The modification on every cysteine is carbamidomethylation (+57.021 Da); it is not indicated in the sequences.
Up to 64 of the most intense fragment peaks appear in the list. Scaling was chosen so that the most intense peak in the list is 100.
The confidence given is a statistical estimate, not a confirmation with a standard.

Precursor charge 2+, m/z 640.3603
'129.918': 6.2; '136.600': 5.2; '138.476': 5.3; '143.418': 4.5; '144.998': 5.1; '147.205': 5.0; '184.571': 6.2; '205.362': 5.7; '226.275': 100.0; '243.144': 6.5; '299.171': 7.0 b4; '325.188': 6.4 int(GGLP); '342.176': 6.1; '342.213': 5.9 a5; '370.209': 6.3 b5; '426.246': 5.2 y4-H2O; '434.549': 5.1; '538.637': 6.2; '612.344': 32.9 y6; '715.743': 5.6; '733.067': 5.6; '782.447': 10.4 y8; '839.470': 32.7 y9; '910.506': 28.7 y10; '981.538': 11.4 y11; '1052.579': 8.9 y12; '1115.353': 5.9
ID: GAVAAAGGLPATPAR - fairly confident
Formula: C55H94N18O17 | Theoretical neutral mass: 1278.7044 Da | Error: +1.3 ppm | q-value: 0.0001 | Species: Chlamydomonas reinhardtii | Observed mass: 1278.706 Da

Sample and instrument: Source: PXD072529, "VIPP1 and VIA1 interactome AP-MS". Organisms in this study: Synechocystis sp. PCC 6803 and Chlamydomonas reinhardtii. Recorded for this sample: extract: co-immunoprecipitation eluate, in-gel trypsin digest. The sample was digested using trypsin. Peptide fragmentation: HCD.